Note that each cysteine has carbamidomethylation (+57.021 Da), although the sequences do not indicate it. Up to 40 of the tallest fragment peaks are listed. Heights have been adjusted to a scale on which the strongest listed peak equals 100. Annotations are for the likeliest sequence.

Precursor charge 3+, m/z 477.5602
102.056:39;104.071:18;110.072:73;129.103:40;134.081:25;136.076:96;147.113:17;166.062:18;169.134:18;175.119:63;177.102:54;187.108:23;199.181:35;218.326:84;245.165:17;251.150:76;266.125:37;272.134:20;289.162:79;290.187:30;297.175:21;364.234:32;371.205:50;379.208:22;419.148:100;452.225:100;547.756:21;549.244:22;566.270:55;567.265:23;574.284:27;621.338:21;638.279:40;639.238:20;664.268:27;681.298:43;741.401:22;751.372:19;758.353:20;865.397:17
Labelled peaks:
ion	m/z
imm(E)	102.056
imm(H)	110.072
imm(Y)	136.076
y1+	175.119
a2+	199.181
int(LH)	251.150
int(HQ)	266.125
y2-NH3+	272.134
y2+	289.162
b3+	364.234
int(LHQ)	379.208
y3+	452.225
y4-NH3+	549.244
y4+	566.270
b5+	621.338
y5-NH3+	664.268
y5+	681.298
b7+	865.397
Hits: {"LLHQEEDNYNR": 0.99}
Modified residues: none
Elemental formula: C60H91N19O22
Calculated mass: 1429.6586 Da
Precursor error: +0.1 ppm
Matched intensity: 55%
Measured neutral mass: 1429.659 Da

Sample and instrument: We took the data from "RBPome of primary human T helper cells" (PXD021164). Source species: Homo sapiens. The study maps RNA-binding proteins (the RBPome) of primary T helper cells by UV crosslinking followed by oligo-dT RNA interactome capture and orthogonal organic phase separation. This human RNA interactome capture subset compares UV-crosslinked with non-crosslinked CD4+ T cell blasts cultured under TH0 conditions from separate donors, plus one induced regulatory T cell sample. The sample: material: induced regulatory CD4+ T cells; treatment: UV crosslinking; extract: oligo-dT RNA interactome capture eluate, RNase treated. The digest was prepared with trypsin. Fragmentation: HCD; instrument: Q Exactive HF.